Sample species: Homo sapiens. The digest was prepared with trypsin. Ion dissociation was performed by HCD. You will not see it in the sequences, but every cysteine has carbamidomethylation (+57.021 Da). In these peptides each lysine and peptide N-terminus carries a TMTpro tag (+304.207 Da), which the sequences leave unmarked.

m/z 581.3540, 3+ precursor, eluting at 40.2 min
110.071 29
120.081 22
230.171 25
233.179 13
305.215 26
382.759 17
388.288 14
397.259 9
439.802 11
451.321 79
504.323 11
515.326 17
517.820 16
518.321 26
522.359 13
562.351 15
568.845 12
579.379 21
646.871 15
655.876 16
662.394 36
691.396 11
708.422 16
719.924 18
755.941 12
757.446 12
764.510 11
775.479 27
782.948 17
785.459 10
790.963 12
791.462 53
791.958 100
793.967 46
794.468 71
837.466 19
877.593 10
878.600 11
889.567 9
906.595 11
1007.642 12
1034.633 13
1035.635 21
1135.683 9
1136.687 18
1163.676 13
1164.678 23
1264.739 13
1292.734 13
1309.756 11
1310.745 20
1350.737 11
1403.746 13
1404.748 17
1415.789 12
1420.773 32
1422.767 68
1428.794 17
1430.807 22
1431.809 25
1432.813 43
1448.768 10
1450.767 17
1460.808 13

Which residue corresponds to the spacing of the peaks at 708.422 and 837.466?
A difference of 129.044 is observed; it matches glutamate (E), residue mass 129.043.

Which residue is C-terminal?
Lysine [K].

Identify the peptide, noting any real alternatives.
RAFLIEEQK [firm]

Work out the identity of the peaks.
y1 451.321, y2 579.379, y3 708.422, y4 837.466, b6 1034.633, b6 2+ 517.820, b7 1163.676, y2-NH3 562.351, y3-NH3 691.396, b2-NH3 515.326, b3-NH3 662.394, b4-NH3 775.479, a7 1135.683, immonium F 120.081, intact tag 305.215

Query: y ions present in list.
y1, y2, y3 and y4.

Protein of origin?
Large ribosomal subunit protein eL34 (RPL34, P49207), residues 93 to 101.

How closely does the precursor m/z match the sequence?
The computed m/z is 581.3534; the error is therefore +1.0 ppm.